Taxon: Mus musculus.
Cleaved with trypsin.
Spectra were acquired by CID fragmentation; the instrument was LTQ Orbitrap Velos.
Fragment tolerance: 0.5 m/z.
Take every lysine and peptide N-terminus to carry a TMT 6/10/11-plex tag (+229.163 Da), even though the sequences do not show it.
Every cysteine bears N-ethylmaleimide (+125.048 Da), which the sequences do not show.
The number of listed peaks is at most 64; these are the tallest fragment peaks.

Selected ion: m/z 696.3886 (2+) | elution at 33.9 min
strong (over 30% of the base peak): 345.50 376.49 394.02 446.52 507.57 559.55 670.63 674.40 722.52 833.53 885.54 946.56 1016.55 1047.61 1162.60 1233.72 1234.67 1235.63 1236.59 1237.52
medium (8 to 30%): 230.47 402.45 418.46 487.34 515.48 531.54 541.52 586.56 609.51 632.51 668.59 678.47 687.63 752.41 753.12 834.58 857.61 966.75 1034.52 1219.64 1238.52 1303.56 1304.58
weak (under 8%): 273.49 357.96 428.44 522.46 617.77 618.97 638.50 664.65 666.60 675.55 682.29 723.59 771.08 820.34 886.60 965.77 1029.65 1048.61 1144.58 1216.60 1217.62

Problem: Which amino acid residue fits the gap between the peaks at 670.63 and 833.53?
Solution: The spacing comes out at 162.90. That corresponds to tyrosine (Y), residue mass 163.06.

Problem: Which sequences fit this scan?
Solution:
#1 DTLYYMK	confident

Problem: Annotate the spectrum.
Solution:
b1	345.50
y1	376.49
a2	418.46
b2-H2O	428.44
b2	446.52
y2	507.57
y6-H2O(2+)	515.48
a3	531.54
b3-H2O	541.52
b3	559.55
y3	670.63
p-H2O(2+)	687.63
b4	722.52
b4+i	723.59
y4	833.53
y4+i	834.58
a5	857.61
b5	885.54
b5+i	886.60
y5	946.56
b6	1016.55
y6-H2O	1029.65
y6	1047.61
y6+i	1048.61

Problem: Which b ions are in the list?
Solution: b1, b2, b3, b4, b5 and b6.

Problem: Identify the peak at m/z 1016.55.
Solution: m/z 1016.55 = b6; the first 6 residues (DTLYYM), charge 1+.